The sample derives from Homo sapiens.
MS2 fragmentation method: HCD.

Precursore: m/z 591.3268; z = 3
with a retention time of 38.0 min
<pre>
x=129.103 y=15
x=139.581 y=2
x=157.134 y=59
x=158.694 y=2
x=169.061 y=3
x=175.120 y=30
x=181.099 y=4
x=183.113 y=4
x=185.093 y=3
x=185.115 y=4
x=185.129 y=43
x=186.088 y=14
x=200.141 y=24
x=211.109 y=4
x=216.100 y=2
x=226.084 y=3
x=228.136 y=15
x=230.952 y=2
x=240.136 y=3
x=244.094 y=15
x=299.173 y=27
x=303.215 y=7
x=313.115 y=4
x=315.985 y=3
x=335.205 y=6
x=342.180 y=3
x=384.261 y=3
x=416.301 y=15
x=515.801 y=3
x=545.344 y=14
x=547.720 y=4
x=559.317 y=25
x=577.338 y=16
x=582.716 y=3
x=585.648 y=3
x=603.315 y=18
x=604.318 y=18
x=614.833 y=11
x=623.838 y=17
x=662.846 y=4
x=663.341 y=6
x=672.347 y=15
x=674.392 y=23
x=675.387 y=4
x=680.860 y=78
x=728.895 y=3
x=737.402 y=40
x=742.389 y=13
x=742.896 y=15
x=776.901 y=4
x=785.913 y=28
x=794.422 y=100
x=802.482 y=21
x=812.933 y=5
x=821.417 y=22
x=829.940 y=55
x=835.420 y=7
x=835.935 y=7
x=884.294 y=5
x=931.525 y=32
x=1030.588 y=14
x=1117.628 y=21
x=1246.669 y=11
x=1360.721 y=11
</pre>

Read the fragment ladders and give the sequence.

In neutral form, the 3+ precursor at m/z 591.3268 has a mass of 1770.959 Da.

y series read C-terminus first; origin at water plus a proton (19.018):
y1 175.120: +156.102 = R
y2 303.215: +128.095 = K
y3 416.301: +113.086 = L/I
y4 545.344: +129.043 = E
y5 674.392: +129.048 = E
y6 802.482: +128.090 = K
y7 931.525: +129.043 = E
y8 1030.588: +99.063 = V
y9 1117.628: +87.040 = S
y10 1246.669: +129.041 = E
y11 1360.721: +114.052 = N
From the last y ion to the whole peptide (MH+): 411.24 = an unassigned stretch

b ions in order from the N-terminus, measured from a proton (1.007):
b2 185.129: +184.122 = possibly A + L/I (order not shown)
b3 299.173: +114.044 = N

Between the cleavages of b 299.173 and y 1360.721, by the precursor mass: 113.08 = L/I

Sequence with mass gaps: <184.122>NLNESVEKEELKR. Each L may be isoleucine.

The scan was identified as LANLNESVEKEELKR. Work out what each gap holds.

184.122: LA, 184.121 by calculation
Whole peptide: calculated 1770.948 Da, measured 1770.959.

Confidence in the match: very strong
Annotated peaks: a2 (157.134) | y1 (175.120) | b2 (185.129) | AN internal (186.088) | y3-NH3++ (200.141) | NE-CO internal (216.100) | NE-H2O internal (226.084) | NL internal (228.136) | NE internal (244.094) | b3 (299.173) | y2 (303.215) | NLN internal (342.180) | y3 (416.301) | y8++ (515.801) | y4 (545.344) | y9++ (559.317) | prec-NH3+++ (585.648) | y10-H2O++ (614.833) | y10++ (623.838) | y11-NH3++ (672.347) | y5 (674.392) | y11++ (680.860) | y12-NH3++ (728.895) | y12++ (737.402) | y13-NH3++ (785.913) | y13++ (794.422) | y6 (802.482) | y14++ (829.940) | y7 (931.525) | y8 (1030.588) | y9 (1117.628) | y10 (1246.669) | y11 (1360.721)